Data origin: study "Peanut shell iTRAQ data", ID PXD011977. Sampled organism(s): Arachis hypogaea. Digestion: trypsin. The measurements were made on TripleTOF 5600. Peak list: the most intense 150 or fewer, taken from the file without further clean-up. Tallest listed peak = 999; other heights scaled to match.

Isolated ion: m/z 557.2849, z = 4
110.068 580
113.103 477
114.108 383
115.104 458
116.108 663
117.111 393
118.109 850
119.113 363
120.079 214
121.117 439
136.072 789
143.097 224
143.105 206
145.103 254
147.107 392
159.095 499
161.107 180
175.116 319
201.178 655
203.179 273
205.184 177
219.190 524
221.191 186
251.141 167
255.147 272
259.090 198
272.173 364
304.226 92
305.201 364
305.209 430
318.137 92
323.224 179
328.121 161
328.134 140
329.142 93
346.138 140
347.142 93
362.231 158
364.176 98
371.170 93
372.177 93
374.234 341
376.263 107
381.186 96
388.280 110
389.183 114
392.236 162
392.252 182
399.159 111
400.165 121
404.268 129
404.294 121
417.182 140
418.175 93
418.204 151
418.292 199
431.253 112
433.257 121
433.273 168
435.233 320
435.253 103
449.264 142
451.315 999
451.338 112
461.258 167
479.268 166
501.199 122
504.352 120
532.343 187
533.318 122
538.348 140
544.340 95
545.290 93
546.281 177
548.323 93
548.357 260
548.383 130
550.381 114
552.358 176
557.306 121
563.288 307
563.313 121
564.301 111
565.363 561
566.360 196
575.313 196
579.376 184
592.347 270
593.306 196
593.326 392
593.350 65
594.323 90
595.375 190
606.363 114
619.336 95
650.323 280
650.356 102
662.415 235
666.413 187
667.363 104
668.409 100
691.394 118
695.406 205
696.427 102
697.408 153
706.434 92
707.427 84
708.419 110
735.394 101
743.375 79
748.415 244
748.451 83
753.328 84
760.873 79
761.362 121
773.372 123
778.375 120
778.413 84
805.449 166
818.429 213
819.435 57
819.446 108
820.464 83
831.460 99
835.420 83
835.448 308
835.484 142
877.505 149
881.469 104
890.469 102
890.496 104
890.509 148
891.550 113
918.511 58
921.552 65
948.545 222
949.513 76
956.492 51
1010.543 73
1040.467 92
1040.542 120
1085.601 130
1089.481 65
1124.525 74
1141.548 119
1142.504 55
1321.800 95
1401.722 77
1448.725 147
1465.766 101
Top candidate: [iTRAQ8plex]-SSNIEIHTFNQSQYPR picked at isotope +1
Probability correct: 0.60
Competing matches: [iTRAQ8plex]-SSNIEIHTFN[Deamidated]QSQYPR [0.30]
Deamidation and a 13C precursor both add about 1 Da.
Precursor neutral mass: 2225.110 Da (M+1 peak)
Annotation, taking the likeliest candidate: 113.103 -> tag reporter; 114.108 -> tag reporter; 115.104 -> tag reporter; 116.108 -> tag reporter; 117.111 -> tag reporter; 118.109 -> tag reporter; 119.113 -> tag reporter; 121.117 -> tag reporter; 175.116 -> y1+; 255.147 -> y2-NH3+; 272.173 -> y2+; 381.186 -> y6-NH3++; 389.183 -> internal QYP; 392.252 -> b1+; 418.204 -> y3-NH3+; 435.233 -> y3+; 461.258 -> b2-H2O+; 479.268 -> b2+; 563.288 -> y4+; 575.313 -> b3-H2O+; 593.326 -> b3+; 650.323 -> y5+; 667.363 -> b9++; 761.362 -> y6-NH3+; 778.375 -> y6+; 818.429 -> b5-NH3+; 819.435 -> b5-NH3+ isotope; 835.448 -> b5+; 948.545 -> b6+; 1085.601 -> b7+